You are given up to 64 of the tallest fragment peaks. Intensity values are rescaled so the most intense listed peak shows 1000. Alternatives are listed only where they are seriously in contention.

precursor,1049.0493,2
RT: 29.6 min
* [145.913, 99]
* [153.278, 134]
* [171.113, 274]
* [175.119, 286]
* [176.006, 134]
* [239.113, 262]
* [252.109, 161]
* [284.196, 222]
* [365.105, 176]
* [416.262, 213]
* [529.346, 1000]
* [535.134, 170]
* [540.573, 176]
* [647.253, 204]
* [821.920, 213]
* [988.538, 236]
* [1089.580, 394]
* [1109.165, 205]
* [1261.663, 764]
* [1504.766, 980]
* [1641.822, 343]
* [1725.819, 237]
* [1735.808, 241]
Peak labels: 171.113 b2; 175.119 y1; 239.113 internal TH; 252.109 internal HN; 284.196 b3; 416.262 y4; 529.346 y5; 988.538 y10; 1089.580 y11; 1261.663 y13; 1504.766 y15; 1641.822 y16; 1725.819 y17-17
Putative IDs:
* AVLATHNETATGVTSDIAAVR: 0.99
Modified residues: none
Molecular formula: C88H149N27O32
Calculated mass: 2096.0862 Da
Bond coverage: 10 of 20
Neutral mass: 2096.084 Da

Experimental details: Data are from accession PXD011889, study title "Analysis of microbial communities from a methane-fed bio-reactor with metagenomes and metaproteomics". Experimental condition: organism: bioreactor microbial community (Methylocystis, Pseudoxanthomonas, Meiothermus); treatment: methane with selenate as electron acceptor. Enzyme: trypsin. Data were collected with HCD fragmentation on Q Exactive Plus.